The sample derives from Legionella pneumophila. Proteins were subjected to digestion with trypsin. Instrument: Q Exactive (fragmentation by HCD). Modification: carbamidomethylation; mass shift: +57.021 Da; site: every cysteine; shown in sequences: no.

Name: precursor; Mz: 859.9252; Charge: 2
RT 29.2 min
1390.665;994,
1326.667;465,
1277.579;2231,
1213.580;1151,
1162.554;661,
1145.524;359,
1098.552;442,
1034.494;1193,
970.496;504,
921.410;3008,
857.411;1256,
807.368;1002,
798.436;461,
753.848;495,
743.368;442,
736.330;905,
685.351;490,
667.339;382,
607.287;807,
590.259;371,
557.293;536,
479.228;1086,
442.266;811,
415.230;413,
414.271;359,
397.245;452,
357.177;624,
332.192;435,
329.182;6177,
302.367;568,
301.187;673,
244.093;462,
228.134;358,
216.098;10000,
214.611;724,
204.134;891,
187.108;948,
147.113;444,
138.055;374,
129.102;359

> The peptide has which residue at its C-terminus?
K, that is, lysine.

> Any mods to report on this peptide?
Yes, list oxidation on M12.

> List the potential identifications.
1. TNIIDQINAEQM(+15.99)QGK (99%)

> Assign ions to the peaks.
129.10 [y1-H2O], 147.11 [y1], 187.11 [y2-NH3], 204.13 [y2], 216.10 [b2], 228.13 [NI internal], 244.09 [DQ internal], 301.19 [a3], 329.18 [b3], 332.19 [y3], 357.18 [IDQ internal], 414.27 [a4], 415.23 [y4-CH4SO], 442.27 [b4], 479.23 [y4], 557.29 [b5], 590.26 [y5-NH3], 607.29 [y5], 667.34 [b6-H2O], 685.35 [b6], 736.33 [y6], 743.37 [y13-H2O++], 798.44 [b7], 807.37 [y7], 857.41 [y8-CH4SO], 921.41 [y8], 970.50 [y9-CH4SO], 1034.49 [y9], 1098.55 [y10-CH4SO], 1145.52 [y10-NH3], 1162.55 [y10], 1213.58 [y11-CH4SO], 1277.58 [y11], 1326.67 [y12-CH4SO], 1390.67 [y12]

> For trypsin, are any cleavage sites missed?
No, none.

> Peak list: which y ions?
y1, y2, y3, y4, y5, y6, y7, y8, y9, y10, y11 and y12.

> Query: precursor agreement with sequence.
That is an error of +3.1 ppm, since the calculated m/z is 859.9225.